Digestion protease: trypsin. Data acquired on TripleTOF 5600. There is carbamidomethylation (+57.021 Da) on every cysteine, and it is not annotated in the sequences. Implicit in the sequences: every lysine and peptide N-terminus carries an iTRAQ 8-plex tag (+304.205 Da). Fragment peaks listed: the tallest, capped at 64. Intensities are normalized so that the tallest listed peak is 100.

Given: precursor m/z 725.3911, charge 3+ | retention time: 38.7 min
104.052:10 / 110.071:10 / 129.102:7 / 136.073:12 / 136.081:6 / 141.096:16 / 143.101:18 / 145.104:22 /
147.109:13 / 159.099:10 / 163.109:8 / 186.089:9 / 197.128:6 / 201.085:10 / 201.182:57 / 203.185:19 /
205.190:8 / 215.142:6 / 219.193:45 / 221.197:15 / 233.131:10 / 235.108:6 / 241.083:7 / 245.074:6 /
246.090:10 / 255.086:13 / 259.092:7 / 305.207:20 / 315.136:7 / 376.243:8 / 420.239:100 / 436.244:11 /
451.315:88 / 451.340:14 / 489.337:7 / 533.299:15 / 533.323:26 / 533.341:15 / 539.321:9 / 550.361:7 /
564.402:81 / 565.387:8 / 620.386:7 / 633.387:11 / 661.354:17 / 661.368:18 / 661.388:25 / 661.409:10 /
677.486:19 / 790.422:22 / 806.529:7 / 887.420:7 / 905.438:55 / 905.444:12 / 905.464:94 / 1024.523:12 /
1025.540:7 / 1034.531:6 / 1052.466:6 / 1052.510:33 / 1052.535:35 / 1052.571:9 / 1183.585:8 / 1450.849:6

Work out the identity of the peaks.
104.05 imm M | 186.09 internal-GGA | 246.09 internal-MGG | 420.24 b(1) | 451.32 y(1) | 533.32 b(2) | 564.40 y(2) | 633.39 a(3) | 661.39 b(3) | 677.49 y(3) | 790.42 b(4) | 806.53 y(4) | 905.44 b(5) | 1024.52 a(6) | 1052.51 b(6)

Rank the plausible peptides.
1. DLQEDFMGGAEIIK, probability 0.99

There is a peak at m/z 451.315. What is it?
The peak at m/z 451.315 is assigned to y(1), which represents the last residue (K), charge 1+.